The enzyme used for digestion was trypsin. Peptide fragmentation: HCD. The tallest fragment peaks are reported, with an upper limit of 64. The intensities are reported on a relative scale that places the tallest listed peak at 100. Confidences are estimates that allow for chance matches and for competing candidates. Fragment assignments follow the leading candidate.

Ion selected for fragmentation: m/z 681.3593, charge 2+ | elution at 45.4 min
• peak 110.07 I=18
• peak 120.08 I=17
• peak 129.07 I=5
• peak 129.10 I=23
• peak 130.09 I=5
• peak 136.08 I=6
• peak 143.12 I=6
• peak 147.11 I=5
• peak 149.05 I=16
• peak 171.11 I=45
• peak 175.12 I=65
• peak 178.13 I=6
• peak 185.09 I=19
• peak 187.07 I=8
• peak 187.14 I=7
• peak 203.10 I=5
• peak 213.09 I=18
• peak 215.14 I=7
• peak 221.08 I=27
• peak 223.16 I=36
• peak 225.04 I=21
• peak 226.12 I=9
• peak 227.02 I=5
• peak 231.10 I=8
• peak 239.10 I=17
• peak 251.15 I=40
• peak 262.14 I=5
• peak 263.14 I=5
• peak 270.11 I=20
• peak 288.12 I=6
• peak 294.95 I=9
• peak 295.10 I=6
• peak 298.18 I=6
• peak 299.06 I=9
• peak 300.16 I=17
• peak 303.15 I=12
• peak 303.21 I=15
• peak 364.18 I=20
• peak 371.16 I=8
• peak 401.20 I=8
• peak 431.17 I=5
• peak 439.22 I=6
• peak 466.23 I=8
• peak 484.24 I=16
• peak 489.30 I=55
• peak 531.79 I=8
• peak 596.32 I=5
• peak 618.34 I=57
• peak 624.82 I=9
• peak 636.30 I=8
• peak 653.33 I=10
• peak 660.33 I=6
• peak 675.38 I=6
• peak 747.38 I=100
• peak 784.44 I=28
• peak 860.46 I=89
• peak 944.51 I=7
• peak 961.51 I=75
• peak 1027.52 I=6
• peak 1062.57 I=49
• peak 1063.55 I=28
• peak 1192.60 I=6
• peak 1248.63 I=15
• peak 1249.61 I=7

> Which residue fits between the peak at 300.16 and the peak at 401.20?
With a residue mass of 101.05, threonine (T) matches the gap of 101.04.

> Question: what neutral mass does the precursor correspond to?
The neutral mass is 1360.704 Da, from (m/z − 1.00728) × 2.

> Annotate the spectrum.
y1 175.12; y2 303.21; y3 489.30; y4 618.34; y5 747.38; y6 860.46; y7 961.51; y8 1062.57; y8++ 531.79; y10 1248.63; y10++ 624.82; b2 171.11; b3 300.16; b4 401.20; b5-H2O 484.24; a2 143.12; internal-TT-H2O 185.09; internal-GE 187.07; internal-TL-CO 187.14; internal-TT 203.10; internal-ET-H2O 213.09; internal-TL 215.14; internal-ET 231.10; internal-GET-H2O 270.11; internal-GET 288.12

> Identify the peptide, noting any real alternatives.
1) LGETTLEEWKR (confidence 0.99)

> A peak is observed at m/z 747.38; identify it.
The peak at m/z 747.38 is the ion y5, which here means the last 5 residues (EEWKR), charge 1+.

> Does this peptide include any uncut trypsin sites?
Missed cleavage count: 1; located after K10.

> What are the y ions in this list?
y1, y2, y3, y4, y5, y6, y7, y8 and y10.

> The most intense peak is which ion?
m/z 747.38 represents y5, namely the last 5 residues (EEWKR), charge 1+.